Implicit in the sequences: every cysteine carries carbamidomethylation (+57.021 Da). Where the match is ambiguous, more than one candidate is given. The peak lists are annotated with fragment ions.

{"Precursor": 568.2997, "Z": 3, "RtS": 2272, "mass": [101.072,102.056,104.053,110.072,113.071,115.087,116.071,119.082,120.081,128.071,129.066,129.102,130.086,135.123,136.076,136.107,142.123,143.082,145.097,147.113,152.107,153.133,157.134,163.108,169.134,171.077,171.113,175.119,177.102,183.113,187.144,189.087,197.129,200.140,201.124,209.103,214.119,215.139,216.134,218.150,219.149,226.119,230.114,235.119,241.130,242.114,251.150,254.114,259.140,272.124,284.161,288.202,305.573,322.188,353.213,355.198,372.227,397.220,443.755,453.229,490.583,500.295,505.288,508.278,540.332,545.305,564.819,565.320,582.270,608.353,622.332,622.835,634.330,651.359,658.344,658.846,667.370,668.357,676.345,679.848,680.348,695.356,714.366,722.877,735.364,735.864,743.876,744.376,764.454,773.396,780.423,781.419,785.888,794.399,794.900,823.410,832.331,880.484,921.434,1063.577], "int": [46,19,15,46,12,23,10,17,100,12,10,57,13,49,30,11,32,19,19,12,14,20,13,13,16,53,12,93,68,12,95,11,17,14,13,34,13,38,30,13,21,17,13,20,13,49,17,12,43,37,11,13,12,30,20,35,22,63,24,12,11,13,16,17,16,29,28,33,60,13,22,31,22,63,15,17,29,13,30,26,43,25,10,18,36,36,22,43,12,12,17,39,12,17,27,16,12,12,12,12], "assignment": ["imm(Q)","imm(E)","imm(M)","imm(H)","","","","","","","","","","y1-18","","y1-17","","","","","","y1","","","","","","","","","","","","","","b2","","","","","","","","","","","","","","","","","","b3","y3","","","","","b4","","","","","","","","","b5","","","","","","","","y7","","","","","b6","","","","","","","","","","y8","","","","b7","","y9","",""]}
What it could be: {"AHLMEIQVNGGTVAEK[+6.0201]": 0.90}
Calculated monoisotopic mass: 1701.8815 Da | Mass error: -2.5 ppm | Backbone bonds with an ion: 10 of 15 | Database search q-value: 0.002 | Species: Mus musculus | Residues the ladder does not order: A1-H2, G10-V13, A14-E15

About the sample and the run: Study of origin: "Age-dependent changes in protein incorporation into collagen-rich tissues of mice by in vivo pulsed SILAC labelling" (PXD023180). Source organism: Mus musculus. For digestion, trypsin was used. Fragmentation method: HCD.